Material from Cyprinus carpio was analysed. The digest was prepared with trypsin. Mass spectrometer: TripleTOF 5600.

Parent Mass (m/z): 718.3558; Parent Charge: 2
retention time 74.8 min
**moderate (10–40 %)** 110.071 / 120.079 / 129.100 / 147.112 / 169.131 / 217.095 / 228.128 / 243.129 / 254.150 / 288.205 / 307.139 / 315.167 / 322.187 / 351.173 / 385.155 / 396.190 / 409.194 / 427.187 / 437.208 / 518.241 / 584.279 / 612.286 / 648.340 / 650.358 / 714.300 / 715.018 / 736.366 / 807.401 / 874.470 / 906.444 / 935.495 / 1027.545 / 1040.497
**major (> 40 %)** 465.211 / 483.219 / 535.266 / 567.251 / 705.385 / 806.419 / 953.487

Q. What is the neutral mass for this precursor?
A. 1434.697 Da, where the mass equals 2 times (m/z − 1.00728).

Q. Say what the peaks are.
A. 288.205 -> y2, 535.266 -> y4, 806.419 -> y7, 953.487 -> y8, 396.190 -> b4, 483.219 -> b5, 518.241 -> y4-NH3, 465.211 -> b5-H2O, 254.150 -> a3, 315.167 -> LNS internal, 120.079 -> immonium F

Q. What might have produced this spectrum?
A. {"[Gln->pyro-Glu]-QGLNSFTGISC[Carbamidomethyl]IR": "99%"}

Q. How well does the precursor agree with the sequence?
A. The calculated m/z comes out at 718.3536, for an error of +3.1 ppm.

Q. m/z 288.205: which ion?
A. Identity of m/z 288.205: y2 - the last 2 residues (IR), charge 1+.